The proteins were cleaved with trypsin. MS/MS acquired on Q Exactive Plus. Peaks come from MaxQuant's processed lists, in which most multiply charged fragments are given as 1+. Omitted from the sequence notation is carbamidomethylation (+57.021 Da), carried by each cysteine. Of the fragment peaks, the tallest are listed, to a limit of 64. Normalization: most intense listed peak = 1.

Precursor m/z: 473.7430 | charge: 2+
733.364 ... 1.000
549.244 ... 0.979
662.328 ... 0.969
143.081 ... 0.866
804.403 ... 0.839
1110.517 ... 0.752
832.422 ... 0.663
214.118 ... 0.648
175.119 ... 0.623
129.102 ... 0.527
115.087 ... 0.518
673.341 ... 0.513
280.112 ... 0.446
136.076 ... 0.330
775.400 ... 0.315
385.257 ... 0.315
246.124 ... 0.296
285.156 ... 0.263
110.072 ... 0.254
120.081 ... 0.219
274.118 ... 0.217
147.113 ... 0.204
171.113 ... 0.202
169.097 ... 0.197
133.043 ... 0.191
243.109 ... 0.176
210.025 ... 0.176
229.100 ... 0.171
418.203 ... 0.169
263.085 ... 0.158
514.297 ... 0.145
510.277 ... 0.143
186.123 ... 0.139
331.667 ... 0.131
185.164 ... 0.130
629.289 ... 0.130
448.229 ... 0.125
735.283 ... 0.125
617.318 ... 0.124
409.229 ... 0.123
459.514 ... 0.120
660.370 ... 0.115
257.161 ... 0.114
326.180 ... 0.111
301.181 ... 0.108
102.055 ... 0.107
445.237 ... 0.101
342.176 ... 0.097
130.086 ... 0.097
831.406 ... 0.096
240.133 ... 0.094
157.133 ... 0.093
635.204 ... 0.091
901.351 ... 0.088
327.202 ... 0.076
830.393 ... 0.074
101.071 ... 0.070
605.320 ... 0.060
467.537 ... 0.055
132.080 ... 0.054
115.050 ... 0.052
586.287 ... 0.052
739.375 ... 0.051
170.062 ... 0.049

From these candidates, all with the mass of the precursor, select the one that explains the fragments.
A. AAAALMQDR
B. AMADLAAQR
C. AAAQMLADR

A, i.e. AAAALMQDR.

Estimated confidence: firm
Labelled peaks:
- y1, 175.119
- y3, 418.203
- y4, 549.244
- y5, 662.328
- y5^2+, 331.667
- y6, 733.364
- y7, 804.403
- b2, 143.081
- b3, 214.118
- b4, 285.156
- a2, 115.087
- a3, 186.123
- a4, 257.161
- internal-AAAL, 327.202
- imm Q, 101.071